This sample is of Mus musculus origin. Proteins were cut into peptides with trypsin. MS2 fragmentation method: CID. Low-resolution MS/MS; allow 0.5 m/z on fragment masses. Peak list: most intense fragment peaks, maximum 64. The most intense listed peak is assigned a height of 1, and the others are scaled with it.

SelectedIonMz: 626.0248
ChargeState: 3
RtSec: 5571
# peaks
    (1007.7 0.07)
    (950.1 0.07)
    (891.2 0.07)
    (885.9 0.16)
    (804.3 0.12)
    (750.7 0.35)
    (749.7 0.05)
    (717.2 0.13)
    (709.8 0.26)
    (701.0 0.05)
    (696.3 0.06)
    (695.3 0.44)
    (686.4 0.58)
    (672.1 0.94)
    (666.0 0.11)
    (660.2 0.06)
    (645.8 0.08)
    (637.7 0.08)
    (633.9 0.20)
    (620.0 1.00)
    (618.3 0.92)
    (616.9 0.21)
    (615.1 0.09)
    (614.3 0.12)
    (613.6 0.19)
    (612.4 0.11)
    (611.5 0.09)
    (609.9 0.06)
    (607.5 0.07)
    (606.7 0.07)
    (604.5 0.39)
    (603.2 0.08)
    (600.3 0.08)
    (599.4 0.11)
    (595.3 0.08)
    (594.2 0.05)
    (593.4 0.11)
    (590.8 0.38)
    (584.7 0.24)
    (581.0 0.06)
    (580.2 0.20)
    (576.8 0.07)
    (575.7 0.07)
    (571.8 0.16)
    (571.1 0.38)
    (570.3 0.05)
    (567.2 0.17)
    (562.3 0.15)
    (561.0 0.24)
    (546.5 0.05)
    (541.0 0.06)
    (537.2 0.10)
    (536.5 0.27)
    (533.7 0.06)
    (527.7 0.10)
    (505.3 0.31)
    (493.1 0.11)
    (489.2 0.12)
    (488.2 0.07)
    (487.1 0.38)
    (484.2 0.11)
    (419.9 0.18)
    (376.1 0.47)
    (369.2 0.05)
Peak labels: 369.2 b5++ | 376.1 y1 | 419.9 b6++ | 484.2 b7-H2O++ | 487.1 b3 | 493.1 b7++ | 505.3 y2 | 527.7 b8-H2O++ | 536.5 b8++ | 570.3 y8++ | 580.2 b9++ | 618.3 y3 | 620.0 precursor-H2O+++ | 686.4 b11++ | 695.3 y10++ | 717.2 y4 | 750.7 b12++ | 804.3 y5 | 891.2 y6
Proposed peptide: [+229.1629]-AADIHTFSSVLEK[+229.1629]
Probability correct: 0.99
Mass error: +1.0 ppm | Matched intensity: 47% | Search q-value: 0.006 | From protein: Membrane-associated phosphatidylinositol transfer protein 3 (Pitpnm3, Q3UHE1) | Residues: 151-163 | Taxon: Mus musculus | Neutral mass: 1875.053 Da